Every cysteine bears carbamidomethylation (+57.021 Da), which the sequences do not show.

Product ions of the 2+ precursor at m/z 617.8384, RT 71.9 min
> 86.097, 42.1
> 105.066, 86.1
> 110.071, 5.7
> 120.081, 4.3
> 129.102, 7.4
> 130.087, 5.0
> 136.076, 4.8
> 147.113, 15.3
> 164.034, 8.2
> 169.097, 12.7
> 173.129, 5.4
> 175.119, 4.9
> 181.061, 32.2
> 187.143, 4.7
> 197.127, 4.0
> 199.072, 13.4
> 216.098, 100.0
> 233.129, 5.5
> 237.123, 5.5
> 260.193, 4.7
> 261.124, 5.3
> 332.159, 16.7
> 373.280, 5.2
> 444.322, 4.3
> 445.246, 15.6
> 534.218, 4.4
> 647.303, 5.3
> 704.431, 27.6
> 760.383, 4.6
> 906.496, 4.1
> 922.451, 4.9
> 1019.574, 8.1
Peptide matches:
- SQISDPYALLK | almost certain, 99%
PTMs: none; Precursor error: +1.4 ppm; Cleavages seen: 7 of 10; Order not shown by the fragments: S1-Q2, S4-D5, P6-Y7
Fragment annotation: 147.113 (y1); 260.193 (y2); 373.280 (y3); 444.322 (y4); 704.431 (y6); 906.496 (y8); 1019.574 (y9); 216.098 (b2); 129.102 (y1-H2O); 130.087 (y1-NH3); 199.072 (b2-NH3); 233.129 (int PY-CO); 261.124 (int PY); 332.159 (int PYA); 445.246 (int PYAL); 86.097 (imm. L/I); 136.076 (imm. Y)

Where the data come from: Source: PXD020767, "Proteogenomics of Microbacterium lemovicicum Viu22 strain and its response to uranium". The specimen is from Microbacterium sp. LEw-1055. Conditions of this sample: strain: Viu22. The enzyme used for digestion was trypsin. For these measurements the instrument was Q Exactive HF.